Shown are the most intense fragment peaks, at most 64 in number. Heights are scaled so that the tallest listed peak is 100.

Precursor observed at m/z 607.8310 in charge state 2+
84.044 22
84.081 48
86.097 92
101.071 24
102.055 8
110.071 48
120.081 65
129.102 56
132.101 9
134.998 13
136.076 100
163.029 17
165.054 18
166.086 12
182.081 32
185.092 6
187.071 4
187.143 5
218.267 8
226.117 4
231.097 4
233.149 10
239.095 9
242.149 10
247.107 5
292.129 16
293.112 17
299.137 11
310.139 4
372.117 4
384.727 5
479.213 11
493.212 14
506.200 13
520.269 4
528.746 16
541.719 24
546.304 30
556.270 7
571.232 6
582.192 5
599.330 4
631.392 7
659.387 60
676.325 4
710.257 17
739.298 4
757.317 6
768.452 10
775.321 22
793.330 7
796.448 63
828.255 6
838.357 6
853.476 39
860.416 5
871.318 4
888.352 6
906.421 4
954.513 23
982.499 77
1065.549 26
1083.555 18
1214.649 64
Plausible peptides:
  RFLEIHGETI (confident)
PTMs: none | Calculated mass: 1213.6455 Da | Matched intensity: 53% | Backbone bonds with an ion: 6 of 9 | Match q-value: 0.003 | From protein: Ganglioside-induced differentiation-associated protein 2 (GDAP2, Q9NXN4) | Position in protein: 191-200 | Measured neutral mass: 1213.647 Da | Order not shown by the fragments: R1-E4
Annotated peaks:
84.044 22 imm E-H2O
84.081 48 n/a
86.097 92 imm L/I
101.071 24 n/a
102.055 8 imm E
110.071 48 imm H
120.081 65 imm F
129.102 56 n/a
132.101 9 y1
134.998 13 n/a
136.076 100 n/a
163.029 17 n/a
165.054 18 n/a
166.086 12 n/a
182.081 32 n/a
185.092 6 n/a
187.071 4 internal-GE
187.143 5 n/a
218.267 8 n/a
226.117 4 n/a
231.097 4 internal-ET
233.149 10 y2
239.095 9 n/a
242.149 10 n/a
247.107 5 n/a
292.129 16 n/a
293.112 17 n/a
299.137 11 n/a
310.139 4 n/a
372.117 4 n/a
384.727 5 n/a
479.213 11 n/a
493.212 14 n/a
506.200 13 n/a
520.269 4 n/a
528.746 16 n/a
541.719 24 n/a
546.304 30 b4
556.270 7 y5
571.232 6 n/a
582.192 5 n/a
599.330 4 n/a
631.392 7 a5
659.387 60 b5
676.325 4 n/a
710.257 17 n/a
739.298 4 n/a
757.317 6 n/a
768.452 10 a6
775.321 22 n/a
793.330 7 n/a
796.448 63 b6
828.255 6 n/a
838.357 6 n/a
853.476 39 b7
860.416 5 n/a
871.318 4 n/a
888.352 6 n/a
906.421 4 n/a
954.513 23 a8
982.499 77 b8
1065.549 26 b9-H2O
1083.555 18 b9
1214.649 64 precursor

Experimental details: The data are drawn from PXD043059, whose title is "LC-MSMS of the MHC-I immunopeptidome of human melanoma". Origin (species): Homo sapiens. The sample: extract: MHC class I immunoprecipitated peptides. The experiment did not involve protease digestion of the sample. Note that the instrument was orbitrap.